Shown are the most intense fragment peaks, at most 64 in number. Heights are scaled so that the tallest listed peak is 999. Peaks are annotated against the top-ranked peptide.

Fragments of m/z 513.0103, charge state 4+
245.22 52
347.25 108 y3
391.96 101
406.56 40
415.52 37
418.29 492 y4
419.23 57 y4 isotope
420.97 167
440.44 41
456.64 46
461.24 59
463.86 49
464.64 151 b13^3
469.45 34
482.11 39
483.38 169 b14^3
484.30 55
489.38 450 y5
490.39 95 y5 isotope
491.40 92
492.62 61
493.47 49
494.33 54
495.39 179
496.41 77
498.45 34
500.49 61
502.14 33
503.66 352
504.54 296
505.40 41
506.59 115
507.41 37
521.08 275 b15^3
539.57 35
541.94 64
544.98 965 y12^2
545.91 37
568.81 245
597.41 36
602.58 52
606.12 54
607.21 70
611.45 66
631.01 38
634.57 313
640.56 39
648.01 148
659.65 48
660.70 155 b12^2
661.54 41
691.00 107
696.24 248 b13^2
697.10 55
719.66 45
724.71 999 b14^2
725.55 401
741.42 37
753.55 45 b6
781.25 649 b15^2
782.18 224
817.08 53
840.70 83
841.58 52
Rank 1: IHHVHEHAGMAVAGLAADGR
Conf.: secure
Modified residues: none | Formula: C87H137N31O25S | Error: -0.1 ppm | Share of listed intensity explained: 52% | Protein: Proteasome subunit alpha type-3 (SELMODRAFT_270930, D8RLK8) | Position in protein: 67-86 | Observed mass: 2048.012 Da | Order not shown by the fragments: I1-E6, H7-A8, G9-V12, D18-R20

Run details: Source organism: Selaginella moellendorffii. Sample details: run type: fraction series; material: green tissue; extract: native protein extract, size exclusion chromatography; fraction: SEC fraction 12. The proteins had been digested by trypsin. Which instrument? Orbitrap Fusion Lumos. Low-resolution MS/MS; allow 0.5 m/z on fragment masses.